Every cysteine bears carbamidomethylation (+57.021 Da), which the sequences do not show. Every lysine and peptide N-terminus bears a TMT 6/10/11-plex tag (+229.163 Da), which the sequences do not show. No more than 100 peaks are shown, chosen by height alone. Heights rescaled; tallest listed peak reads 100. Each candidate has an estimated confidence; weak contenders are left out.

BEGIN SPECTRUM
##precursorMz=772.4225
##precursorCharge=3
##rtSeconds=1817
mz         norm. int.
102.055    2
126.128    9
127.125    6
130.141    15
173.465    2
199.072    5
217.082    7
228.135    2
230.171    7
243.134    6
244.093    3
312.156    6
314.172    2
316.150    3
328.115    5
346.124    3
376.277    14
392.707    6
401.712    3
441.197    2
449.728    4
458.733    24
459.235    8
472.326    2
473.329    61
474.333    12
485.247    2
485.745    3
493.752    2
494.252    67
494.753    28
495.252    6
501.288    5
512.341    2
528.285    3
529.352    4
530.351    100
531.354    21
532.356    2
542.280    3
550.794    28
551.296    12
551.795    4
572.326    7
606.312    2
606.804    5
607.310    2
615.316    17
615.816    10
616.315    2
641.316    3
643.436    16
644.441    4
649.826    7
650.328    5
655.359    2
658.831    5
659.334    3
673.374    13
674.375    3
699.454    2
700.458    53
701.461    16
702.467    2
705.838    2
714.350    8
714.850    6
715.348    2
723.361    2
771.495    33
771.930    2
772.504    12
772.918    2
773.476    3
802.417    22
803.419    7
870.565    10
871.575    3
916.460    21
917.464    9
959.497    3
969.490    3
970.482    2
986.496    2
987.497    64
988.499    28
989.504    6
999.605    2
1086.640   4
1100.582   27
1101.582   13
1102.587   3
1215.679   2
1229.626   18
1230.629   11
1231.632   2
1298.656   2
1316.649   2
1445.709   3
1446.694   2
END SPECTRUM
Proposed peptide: VGDATENALESEVAGLGPK
Confidence in the match: 0.99
Precursor mass error: +1.5 ppm; Explained intensity: 65%; Cleavages seen: 15 of 18; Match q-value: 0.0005; Source protein: SAM domain-containing protein (CHLRE_10g419950v5, A0A2K3D937); Order taken from the database: V1-D3, V13-A14
Peaks accounted for: immonium E at 102.055, tag reporter at 126.128, tag reporter at 127.125, tag reporter at 130.141, ES-H2O internal at 199.072, ES internal at 217.082, VAG internal at 228.135, intact tag at 230.171, LE internal at 243.134, EN internal at 244.093, ALE internal at 314.172, SEV internal at 316.150, ESE-H2O internal at 328.115, ESE internal at 346.124, y1 at 376.277, y2 at 473.329, y2 13C at 474.333, b3 at 501.288, y3-H2O at 512.341, y3 at 530.351, y3 13C at 531.354, y3 13C2 at 532.356, b4 at 572.326, y4 at 643.436, y4 13C at 644.441, b5-H2O at 655.359, b5 at 673.374, b5 13C at 674.375, y5 at 700.458, y5 13C at 701.461, y5 13C2 at 702.467, b6 at 802.417, b6 13C at 803.419, y7 at 870.565, y7 13C at 871.575, b7 at 916.460, b7 13C at 917.464, a8 at 959.497, b8-H2O at 969.490, b8 at 987.497, b8 13C at 988.499, b8 13C2 at 989.504, y8 at 999.605, y9 at 1086.640, b9 at 1100.582, b9 13C at 1101.582, b9 13C2 at 1102.587, y10 at 1215.679, b10 at 1229.626, b10 13C at 1230.629, b10 13C2 at 1231.632, b11-H2O at 1298.656, b11 at 1316.649, b12 at 1445.709

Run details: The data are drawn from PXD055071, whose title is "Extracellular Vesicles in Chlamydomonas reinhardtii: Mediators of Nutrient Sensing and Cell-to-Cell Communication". Sample from Chlamydomonas reinhardtii. The sample: material: extracellular vesicles from culture medium. Digestion was done with trypsin. The instrument was Orbitrap Fusion, and the fragmentation method was HCD.